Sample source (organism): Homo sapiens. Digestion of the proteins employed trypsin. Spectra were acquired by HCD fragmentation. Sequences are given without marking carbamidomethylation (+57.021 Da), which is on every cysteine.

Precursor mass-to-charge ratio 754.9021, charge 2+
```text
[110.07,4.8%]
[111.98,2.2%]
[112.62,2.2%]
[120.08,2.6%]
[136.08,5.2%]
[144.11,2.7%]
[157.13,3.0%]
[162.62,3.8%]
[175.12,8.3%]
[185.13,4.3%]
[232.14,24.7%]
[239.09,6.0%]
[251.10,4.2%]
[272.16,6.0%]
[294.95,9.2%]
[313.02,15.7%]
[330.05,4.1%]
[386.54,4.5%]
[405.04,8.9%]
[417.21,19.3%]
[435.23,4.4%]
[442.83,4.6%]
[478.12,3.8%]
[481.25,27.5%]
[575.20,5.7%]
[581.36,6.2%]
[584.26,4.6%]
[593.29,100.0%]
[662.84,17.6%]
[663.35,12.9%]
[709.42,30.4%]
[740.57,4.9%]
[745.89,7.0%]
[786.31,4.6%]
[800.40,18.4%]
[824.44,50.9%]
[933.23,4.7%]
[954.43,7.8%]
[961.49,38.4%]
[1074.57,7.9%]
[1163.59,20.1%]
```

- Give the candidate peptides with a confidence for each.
  ALSYLHN(+0.98)QGVIHR (0.98)

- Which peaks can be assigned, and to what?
  110.07 -> imm H | 136.08 -> imm Y | 157.13 -> a(2) | 175.12 -> y(1) | 185.13 -> b(2) | 251.10 -> int. SY | 272.16 -> b(3) | 417.21 -> b(4)-H2O | 435.23 -> b(4) | 481.25 -> y(8)++ | 581.36 -> y(5) | 662.84 -> y(11)++ | 709.42 -> y(6) | 745.89 -> precursor-H2O++ | 800.40 -> b(7) | 824.44 -> y(7) | 961.49 -> y(8) | 1074.57 -> y(9)

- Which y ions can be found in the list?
  y1, y5, y6, y7, y8, y9 and y11.